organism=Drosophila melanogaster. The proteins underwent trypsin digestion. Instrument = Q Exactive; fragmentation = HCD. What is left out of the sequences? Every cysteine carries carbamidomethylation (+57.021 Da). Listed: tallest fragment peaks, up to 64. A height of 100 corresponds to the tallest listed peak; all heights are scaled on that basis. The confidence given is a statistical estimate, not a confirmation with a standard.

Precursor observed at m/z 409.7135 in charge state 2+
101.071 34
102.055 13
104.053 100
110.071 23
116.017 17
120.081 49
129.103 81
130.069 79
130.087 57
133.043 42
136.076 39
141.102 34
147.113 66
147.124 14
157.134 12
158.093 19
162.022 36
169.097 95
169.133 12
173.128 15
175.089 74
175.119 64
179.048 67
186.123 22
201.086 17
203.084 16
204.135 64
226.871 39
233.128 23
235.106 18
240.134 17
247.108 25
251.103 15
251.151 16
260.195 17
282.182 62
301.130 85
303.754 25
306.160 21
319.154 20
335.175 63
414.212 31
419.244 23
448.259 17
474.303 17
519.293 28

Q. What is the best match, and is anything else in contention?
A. MAPALMGK [highly likely]

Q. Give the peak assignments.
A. 104.053 = M immonium, 129.103 = y1-H2O, 130.087 = y1-NH3, 147.113 = y1, 175.089 = a2, 186.123 = y2-H2O, 203.084 = b2, 204.135 = y2, 240.134 = int. APA, 282.182 = int. PAL, 335.175 = y3, 448.259 = y4, 519.293 = y5

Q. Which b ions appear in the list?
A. b2.

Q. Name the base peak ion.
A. m/z 104.053 = M immonium; the immonium ion of methionine.